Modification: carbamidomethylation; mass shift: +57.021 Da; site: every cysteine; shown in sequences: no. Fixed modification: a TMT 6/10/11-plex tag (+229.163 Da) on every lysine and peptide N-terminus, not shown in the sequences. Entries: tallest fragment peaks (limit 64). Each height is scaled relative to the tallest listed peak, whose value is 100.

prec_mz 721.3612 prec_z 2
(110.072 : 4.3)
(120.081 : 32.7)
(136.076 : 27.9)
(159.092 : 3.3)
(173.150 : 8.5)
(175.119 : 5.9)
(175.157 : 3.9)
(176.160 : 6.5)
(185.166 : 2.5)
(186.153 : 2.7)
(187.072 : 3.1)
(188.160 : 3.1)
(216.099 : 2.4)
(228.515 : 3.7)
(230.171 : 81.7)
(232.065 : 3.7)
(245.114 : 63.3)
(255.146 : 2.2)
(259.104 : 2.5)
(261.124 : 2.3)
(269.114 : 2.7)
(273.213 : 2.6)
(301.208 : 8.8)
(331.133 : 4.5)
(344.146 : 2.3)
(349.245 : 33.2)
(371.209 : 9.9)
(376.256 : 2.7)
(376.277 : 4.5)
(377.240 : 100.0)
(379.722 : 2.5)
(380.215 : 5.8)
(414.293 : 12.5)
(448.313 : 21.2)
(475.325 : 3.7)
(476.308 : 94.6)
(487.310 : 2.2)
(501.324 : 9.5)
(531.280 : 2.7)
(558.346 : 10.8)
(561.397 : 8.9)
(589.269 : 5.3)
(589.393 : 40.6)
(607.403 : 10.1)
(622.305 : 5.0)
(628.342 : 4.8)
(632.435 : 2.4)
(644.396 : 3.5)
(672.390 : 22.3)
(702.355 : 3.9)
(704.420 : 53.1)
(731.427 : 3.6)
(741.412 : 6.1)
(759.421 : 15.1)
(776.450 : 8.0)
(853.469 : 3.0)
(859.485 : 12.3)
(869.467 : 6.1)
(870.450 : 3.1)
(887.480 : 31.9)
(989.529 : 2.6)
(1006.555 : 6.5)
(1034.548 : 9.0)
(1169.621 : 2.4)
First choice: EDDIPANWPR (0.90)
Theoretical neutral mass: 1440.7200 Da
Precursor mass error: -8.4 ppm
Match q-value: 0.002
Source protein: Actin-related protein 4 (ARP4, P80428)
Protein positions: 297-306
Protein's organism: Saccharomyces cerevisiae
Measured neutral mass: 1440.708 Da
Fragment ions:
intact tag	230.171
y1	175.119
b3	589.269
b4	702.355
immonium W	159.092
b6	870.450
y7	853.469
y2-NH3	255.146

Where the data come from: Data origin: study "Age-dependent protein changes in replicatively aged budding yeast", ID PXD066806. The biological material was derived from Saccharomyces cerevisiae. Sample conditions: strain: BY4743 (diploid); material: isolated nuclei. The proteins underwent trypsin digestion. Instrument | Q Exactive.